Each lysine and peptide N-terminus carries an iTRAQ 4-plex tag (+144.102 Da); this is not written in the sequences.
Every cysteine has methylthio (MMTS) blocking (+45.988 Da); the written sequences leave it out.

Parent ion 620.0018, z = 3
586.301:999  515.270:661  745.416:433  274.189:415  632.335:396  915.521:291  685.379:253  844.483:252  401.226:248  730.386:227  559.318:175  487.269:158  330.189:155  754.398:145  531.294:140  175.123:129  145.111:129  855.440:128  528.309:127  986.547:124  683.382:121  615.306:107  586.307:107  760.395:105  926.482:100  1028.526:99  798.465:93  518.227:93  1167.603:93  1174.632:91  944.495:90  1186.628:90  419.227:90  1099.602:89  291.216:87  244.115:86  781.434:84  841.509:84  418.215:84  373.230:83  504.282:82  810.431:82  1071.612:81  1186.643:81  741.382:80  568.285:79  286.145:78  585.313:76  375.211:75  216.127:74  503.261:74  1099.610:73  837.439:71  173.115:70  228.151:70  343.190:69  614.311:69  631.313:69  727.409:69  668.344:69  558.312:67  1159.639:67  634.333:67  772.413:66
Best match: MIRPVGATESIAVDVR
Chance of being right: 90%
Alternatives: none
Modified residues: only the fixed ones
Chemical formula: C77[13C]3H140N23[15N]O24S
Theoretical neutral mass: 1857.0264 Da
Explained intensity: 14%
Source protein: Two-component system response regulator GlrR (DN052_11045, A0A2W1KF07)
Measured neutral mass: 1856.984 Da
What each peak is: {"274.189": "y2", "559.318": "y5", "145.111": "cleaved tag", "528.309": "b3-17", "798.465": "b6", "1099.602": "b9", "1071.612": "a9", "1186.643": "b10", "585.313": "b10-17^2"}
Likely co-fragmented peptide: ANANAVSTAAVITLNER (3+, m/z 620.34): b2 330.189, b3 401.226, b4 515.270, b5 586.307, y5 632.335, y6 745.416, y7 844.483, y8 915.521, b9 944.495, y11 1174.632

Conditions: Sample: Acidithiobacillus ferrooxidans ATCC 53993. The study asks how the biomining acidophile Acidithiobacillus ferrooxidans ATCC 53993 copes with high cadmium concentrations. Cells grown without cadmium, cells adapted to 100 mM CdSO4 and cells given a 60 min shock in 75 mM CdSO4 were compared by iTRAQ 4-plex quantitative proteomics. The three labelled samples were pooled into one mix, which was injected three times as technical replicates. Recorded for this sample: strain: ATCC 53993; material: cells; itraq mix: control (114), adapted to 100 mM CdSO4 (115), 60 min shock in 75 mM CdSO4 (116). The enzyme used for digestion was trypsin. Instrument used: TripleTOF 5600.